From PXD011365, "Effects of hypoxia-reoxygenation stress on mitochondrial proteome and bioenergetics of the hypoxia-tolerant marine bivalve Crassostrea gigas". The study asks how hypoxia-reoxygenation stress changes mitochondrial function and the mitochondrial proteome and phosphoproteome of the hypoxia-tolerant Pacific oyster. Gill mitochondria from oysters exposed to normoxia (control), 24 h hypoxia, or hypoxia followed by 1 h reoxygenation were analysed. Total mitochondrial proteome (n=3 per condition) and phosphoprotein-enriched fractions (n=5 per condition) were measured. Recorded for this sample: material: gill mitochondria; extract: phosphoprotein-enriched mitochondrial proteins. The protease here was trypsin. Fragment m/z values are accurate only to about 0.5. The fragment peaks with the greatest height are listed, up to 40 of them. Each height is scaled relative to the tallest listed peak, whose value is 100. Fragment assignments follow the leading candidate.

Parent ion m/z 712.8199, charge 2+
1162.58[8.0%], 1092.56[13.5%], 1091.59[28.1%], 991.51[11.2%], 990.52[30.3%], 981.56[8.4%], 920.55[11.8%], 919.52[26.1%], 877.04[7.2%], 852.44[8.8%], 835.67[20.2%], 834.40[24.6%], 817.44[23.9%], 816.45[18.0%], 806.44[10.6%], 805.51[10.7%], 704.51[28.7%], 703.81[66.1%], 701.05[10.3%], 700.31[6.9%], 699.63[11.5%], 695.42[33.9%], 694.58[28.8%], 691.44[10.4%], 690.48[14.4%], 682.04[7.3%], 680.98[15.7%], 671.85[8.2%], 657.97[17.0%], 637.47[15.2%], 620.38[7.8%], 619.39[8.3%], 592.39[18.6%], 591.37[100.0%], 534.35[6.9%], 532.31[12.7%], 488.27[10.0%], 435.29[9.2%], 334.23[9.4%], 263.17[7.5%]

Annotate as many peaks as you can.
263.17 -> b2; 334.23 -> b3; 435.29 -> b4; 488.27 -> b5-18; 591.37 -> y5; 592.39 -> y5 iso1; 690.48 -> y6; 703.81 -> parent-18^2+; 805.51 -> y7; 816.45 -> b8-18; 817.44 -> b8-17; 834.40 -> b8; 919.52 -> y8; 920.55 -> y8 iso1; 990.52 -> y9; 991.51 -> y9 iso1; 1091.59 -> y10; 1092.56 -> y10 iso1; 1162.58 -> y11

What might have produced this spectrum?
- M(+15.99)DATANDVPEAFK, 0.99

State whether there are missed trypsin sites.
There are none.